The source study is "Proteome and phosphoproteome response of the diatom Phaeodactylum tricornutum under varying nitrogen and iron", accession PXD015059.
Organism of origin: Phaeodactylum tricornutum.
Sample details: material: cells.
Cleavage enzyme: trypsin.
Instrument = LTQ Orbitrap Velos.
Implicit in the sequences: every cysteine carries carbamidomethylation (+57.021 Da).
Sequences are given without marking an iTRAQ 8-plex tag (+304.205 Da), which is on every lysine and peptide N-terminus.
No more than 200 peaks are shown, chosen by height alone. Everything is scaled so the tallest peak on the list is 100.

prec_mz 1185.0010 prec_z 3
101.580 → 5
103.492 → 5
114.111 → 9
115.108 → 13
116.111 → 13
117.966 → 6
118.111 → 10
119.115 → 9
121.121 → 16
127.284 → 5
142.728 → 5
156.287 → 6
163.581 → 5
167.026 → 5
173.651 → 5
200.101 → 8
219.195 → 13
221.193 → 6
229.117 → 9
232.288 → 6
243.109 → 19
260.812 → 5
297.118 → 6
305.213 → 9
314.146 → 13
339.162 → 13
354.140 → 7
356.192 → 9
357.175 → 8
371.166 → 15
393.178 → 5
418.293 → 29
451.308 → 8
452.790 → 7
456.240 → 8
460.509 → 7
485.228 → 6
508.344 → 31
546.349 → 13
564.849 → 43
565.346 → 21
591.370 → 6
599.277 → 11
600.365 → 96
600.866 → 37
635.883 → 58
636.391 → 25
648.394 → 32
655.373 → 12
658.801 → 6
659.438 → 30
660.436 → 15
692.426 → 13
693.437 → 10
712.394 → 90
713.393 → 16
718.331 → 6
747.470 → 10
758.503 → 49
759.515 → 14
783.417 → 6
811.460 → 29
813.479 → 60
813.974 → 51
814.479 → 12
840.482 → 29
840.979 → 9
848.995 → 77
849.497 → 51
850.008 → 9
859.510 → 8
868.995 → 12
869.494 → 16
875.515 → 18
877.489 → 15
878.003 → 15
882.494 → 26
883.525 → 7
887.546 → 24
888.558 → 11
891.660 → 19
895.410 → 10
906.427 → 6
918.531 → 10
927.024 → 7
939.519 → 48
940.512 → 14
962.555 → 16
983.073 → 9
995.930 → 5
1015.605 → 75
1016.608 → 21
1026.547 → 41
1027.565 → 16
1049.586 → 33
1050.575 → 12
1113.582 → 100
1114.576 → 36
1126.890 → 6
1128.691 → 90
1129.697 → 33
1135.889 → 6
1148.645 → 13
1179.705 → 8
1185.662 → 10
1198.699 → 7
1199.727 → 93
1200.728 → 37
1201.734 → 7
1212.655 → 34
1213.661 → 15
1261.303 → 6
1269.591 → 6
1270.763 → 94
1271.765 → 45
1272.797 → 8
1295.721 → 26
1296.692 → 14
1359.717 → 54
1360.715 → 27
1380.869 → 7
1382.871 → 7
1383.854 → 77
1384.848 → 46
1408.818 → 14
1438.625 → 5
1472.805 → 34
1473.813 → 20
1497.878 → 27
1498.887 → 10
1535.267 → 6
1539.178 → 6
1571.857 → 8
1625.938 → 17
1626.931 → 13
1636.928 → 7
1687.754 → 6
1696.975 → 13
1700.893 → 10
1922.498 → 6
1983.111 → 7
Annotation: 451.31: y1 +K, 508.34: y2 +G, 655.37: y3 +M(ox), 712.39: y4 +G, 811.46: y5 +V, 882.49: y6 +A, 939.52: y7 +G, 1026.55: y8 +S, 1113.58: y9 +S, 1212.66: y10 +V, 1359.72: y11 +F, 1472.81: y12 +I, 1571.86: y13 +V, 1700.89: y14 +E, 418.29: b1 +L, 546.35: b3 +GA, 659.44: b4 +I, 758.50: b5 +V, 887.55: b6 +E, 1015.61: b7 +Q, 1128.69: b8 +I, 1199.73: b9 +A, 1270.76: b10 +A, 1383.85: b11 +L, 1497.88: b12 +N, 1625.94: b13 +Q, 1696.98: b14 +A, 591.37: y3-CH4SO, 648.39: y4-CH4SO, 875.52: y7-CH4SO, 962.56: y8-CH4SO, 1049.59: y9-CH4SO, 1148.65: y10-CH4SO, 1295.72: y11-CH4SO, 200.10: internal QA, 229.12: internal VE, 243.11: internal NQ, 314.15: internal NQA, 339.16: internal VEQ-H2O, 356.19: internal LNQ, 357.18: internal VEQ, 371.17: internal NQAG, 305.21: intact tag, 114.11: reporter, 115.11: reporter, 116.11: reporter, 118.11: reporter, 119.12: reporter, 121.12: reporter, 660.44: b4 isotope, 713.39: y4 isotope, 1016.61: b7 isotope, 1114.58: y9 isotope, 1129.70: b8 isotope, 1200.73: b9 isotope, 1201.73: b9 2nd isotope, 1213.66: y10 isotope, 1271.77: b10 isotope, 1360.72: y11 isotope, 1384.85: b11 isotope, 1473.81: y12 isotope, 1498.89: b12 isotope, 1626.93: b13 isotope
Sequence: LGAIVEQIAALNQAGVEVIFVSSGAVGM(ox)GK
Chance of being right: 0.99
Molecular formula: C144[13C]14H266N40[15N]2O47S
Bond coverage: 27 of 29
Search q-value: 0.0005
From protein: Aspartate/glutamate/uridylate kinase domain-containing protein (PTTT1_LOCUS31643, A0A8J9SZJ0)
Residues: 50-79
Neutral mass: 3551.981 Da
Order not fixed by the main ion series: G2-A3, G15-V16